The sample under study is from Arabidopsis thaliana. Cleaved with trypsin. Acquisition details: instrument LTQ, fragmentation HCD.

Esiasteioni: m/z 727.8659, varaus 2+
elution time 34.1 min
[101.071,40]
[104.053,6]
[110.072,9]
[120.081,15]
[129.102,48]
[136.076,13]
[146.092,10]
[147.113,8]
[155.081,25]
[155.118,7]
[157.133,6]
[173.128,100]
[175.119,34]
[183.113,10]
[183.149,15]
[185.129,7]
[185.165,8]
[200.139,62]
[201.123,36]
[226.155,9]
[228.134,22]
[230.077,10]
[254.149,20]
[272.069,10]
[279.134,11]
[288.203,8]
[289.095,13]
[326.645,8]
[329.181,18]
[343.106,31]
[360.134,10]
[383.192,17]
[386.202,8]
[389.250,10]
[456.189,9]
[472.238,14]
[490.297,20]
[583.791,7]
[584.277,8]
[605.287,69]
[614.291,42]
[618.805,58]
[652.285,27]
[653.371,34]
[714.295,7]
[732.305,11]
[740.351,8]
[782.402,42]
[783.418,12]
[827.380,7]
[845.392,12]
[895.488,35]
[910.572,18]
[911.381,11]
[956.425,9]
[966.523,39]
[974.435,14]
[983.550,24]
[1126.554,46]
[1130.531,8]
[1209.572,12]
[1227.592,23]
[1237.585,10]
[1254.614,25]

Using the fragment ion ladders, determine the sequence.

The neutral mass of the precursor (m/z 727.8659, 2+) is 1453.717 Da.

y ladder, read from the C-terminal end, beginning with water plus a proton (19.018):
y1 175.119: +156.101 = R
y2 288.203: +113.084 = L/I
y3 389.250: +101.047 = T
y4 490.297: +101.047 = T
y6 782.402: +292.105 = possibly E + Y
y7 895.488: +113.086 = L/I
y8 966.523: +71.035 = A
y9 1126.554: +160.031 = C(+57.02)
y10 1254.614: +128.060 = Q
From the last y ion to the whole peptide (MH+): 200.11 = possibly L/I + S, or T + V

b series read N-terminus first; origin at a proton (1.007):
b2 201.123: +200.116 = possibly L/I + S, or T + V
b3 329.181: +128.058 = Q

From these steps alone: [gap 200.116]QC[Carbamidomethyl]AL[gap 292.105]TTLR. L = Leu or Ile.

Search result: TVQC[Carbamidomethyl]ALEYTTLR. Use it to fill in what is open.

- TV: calculated 200.116, observed 200.116
- EY: calculated 292.106, observed 292.105
The whole peptide comes to 1453.724 Da, against 1453.717 measured.

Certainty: 0.99
Ion assignments:
- 175.12: y1 +R
- 288.20: y2 +L
- 389.25: y3 +T
- 490.30: y4 +T
- 782.40: y6 +EY
- 895.49: y7 +L
- 966.52: y8 +A
- 1126.55: y9 +C[Carbamidomethyl]
- 1254.61: y10 +Q
- 201.12: b2 +TV
- 329.18: b3 +Q
- 383.19: y6-17^2+
- 1237.59: y10-17
- 618.81: y10-18^2+
- 183.11: b2-18
- 173.13: a2
- 157.13: internal-AL-28
- 185.13: internal-AL
- 200.14: internal-VQ-28
- 228.13: internal-VQ
- 289.10: internal-QC[Carbamidomethyl]
- 360.13: internal-QC[Carbamidomethyl]A
- 101.07: Q immonium
- 136.08: Y immonium